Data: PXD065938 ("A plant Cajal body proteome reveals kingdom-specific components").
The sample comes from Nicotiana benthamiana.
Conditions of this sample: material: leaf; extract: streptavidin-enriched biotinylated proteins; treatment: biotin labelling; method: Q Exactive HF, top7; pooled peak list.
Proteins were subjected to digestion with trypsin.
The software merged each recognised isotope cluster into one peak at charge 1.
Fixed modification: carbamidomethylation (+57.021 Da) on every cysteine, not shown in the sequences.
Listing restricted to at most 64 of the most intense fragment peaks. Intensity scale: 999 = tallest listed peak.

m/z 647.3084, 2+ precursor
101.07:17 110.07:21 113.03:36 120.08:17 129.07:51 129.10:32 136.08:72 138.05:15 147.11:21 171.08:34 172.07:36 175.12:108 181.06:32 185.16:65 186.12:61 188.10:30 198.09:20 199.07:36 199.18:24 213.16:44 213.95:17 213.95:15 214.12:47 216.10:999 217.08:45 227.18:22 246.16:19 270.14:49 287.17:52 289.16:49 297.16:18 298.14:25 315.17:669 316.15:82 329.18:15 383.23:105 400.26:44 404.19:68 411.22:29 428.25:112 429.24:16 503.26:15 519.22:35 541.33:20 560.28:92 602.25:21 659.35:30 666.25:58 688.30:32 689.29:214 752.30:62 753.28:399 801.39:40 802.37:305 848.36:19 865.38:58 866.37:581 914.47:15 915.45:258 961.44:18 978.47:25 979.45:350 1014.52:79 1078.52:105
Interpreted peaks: y1 +R at 175.12; y8 at 866.37; y9 +I at 979.45; y10 +V at 1078.52; b2 +SQ at 216.10; b3 +V at 315.17; b4 +I at 428.25; y6-H2O at 602.25; y8-CH4SO at 802.37; y8-H2O at 848.36; y9-CH4SO at 915.45; y9-H2O at 961.44; y10-CH4SO at 1014.52; b2-H2O at 198.09; b2-NH3 at 199.07; b3-H2O at 297.16; b3-NH3 at 298.14; b4-NH3 at 411.22; a2 at 188.10; a3 at 287.17; a4 at 400.26; int(VI-CO) at 185.16; int(VI) at 213.16; imm Q at 101.07
Top hit: SQVIVM[+15.9949]DAN[+0.9840]GSR
Estimated confidence: 60%
Observed mass: 1292.602 Da